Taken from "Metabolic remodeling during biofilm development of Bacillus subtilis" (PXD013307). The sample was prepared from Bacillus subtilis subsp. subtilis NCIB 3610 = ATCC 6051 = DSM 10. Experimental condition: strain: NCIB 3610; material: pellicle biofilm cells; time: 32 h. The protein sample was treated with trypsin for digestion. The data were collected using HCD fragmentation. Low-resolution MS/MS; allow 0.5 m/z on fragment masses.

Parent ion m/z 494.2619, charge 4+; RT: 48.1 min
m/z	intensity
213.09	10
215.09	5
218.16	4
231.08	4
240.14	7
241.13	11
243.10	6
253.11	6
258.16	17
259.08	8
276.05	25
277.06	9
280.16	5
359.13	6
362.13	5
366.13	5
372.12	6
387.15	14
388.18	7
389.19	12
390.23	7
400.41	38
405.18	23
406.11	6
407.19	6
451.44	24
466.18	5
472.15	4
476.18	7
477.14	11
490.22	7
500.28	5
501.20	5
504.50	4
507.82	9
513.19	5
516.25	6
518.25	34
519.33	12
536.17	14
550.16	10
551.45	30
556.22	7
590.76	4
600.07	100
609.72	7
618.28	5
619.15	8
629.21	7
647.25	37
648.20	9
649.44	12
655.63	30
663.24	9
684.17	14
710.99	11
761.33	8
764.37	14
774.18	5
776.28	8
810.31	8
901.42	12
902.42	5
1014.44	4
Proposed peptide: KFELEEPSLHDIFIEK, very strong
Modified residues: none; Precursor mass error: +2.0 ppm; Matched intensity: 63%; Backbone bonds with an ion: 11 of 15; Protein's organism: Bacillus subtilis
Marked peaks:
b2-H2O or y2-H2O	258.16
y2 or b2	276.05
y3-NH3	372.12
b3-H2O	387.15
y3	389.19
y10 3+	400.41
b3	405.18
b3 isotope	406.11
y7 2+	451.44
b4-H2O	500.28
y8 2+	507.82
b4	518.25
b4 isotope	519.33
y4	536.17
y9 2+	551.45
y10 2+	600.07
b5	647.25
b5 isotope	648.20
y5	649.44
b11 2+	663.24
b12-H2O 2+	710.99
y6	764.37
y7	901.42
y7 isotope	902.42
y8	1014.44